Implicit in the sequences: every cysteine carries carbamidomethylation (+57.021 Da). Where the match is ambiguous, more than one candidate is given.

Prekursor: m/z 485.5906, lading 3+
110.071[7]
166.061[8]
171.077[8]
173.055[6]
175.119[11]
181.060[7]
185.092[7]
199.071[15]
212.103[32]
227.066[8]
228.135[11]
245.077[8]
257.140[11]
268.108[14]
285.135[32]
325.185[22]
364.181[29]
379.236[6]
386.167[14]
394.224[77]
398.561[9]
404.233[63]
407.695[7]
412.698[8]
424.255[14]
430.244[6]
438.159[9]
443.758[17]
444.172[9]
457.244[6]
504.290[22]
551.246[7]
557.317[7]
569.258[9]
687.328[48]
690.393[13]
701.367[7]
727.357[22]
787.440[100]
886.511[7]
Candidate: EDPNLVPSVSNKR (0.99)
Matched intensity: 61%
Backbone bonds with an ion: 7 of 12
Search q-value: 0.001
Taxon: Rattus norvegicus
Peak annotations: 175.119 (y1); 185.092 (int(PS)); 212.103 (int(PN)); 227.066 (b2-H2O); 228.135 (int(NL)); 245.077 (b2); 325.185 (int(PNL)); 394.224 (y7²⁺); 404.233 (y11³⁺); 424.255 (int(PNLV)); 438.159 (b4-H2O); 443.758 (y8²⁺); 504.290 (y4); 551.246 (b5-H2O); 557.317 (y10²⁺); 569.258 (b5); 690.393 (y6); 787.440 (y7); 886.511 (y8)

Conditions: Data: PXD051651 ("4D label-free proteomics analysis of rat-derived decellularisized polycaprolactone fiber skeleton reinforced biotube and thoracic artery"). Organism: Rattus norvegicus. Conditions of this sample: material: decellularized polycaprolactone fiber reinforced biotube. Proteins were proteolysed with trypsin. Instrument: Orbitrap Fusion, HCD.